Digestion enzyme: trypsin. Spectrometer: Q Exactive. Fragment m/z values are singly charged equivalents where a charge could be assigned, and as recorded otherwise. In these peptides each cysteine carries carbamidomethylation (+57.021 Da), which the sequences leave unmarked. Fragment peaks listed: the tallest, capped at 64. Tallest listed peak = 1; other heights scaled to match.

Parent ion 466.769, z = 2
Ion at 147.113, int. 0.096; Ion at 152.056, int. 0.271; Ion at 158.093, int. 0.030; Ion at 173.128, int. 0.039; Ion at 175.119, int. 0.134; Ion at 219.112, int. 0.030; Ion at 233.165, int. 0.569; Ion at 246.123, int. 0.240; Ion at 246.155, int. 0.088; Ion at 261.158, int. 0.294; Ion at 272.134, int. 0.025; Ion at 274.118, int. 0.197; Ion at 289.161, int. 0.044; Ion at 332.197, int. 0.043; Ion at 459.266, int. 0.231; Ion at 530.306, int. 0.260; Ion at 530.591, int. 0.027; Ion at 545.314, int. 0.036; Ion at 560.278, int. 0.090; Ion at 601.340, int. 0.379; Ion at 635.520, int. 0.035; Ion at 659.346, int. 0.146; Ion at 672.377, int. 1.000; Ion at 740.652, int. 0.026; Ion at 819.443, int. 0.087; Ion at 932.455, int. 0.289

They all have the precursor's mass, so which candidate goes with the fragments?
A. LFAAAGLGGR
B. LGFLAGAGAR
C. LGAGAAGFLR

A
Matched b and y fragment ions: 9 for A, 3 for B and 2 for C.

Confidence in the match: 0.99
What each peak is:
- 672.38: y(8)
- 233.17: a(2)
- 601.34: y(7)
- 261.16: b(2)
- 530.31: y(6)
- 459.27: y(5)
- 175.12: y(1)
- 819.44: y(9)
- 289.16: y(3)
- 332.20: b(3)
- 219.11: FA internal
- 158.09: y(1)-NH3
- 272.13: y(3)-NH3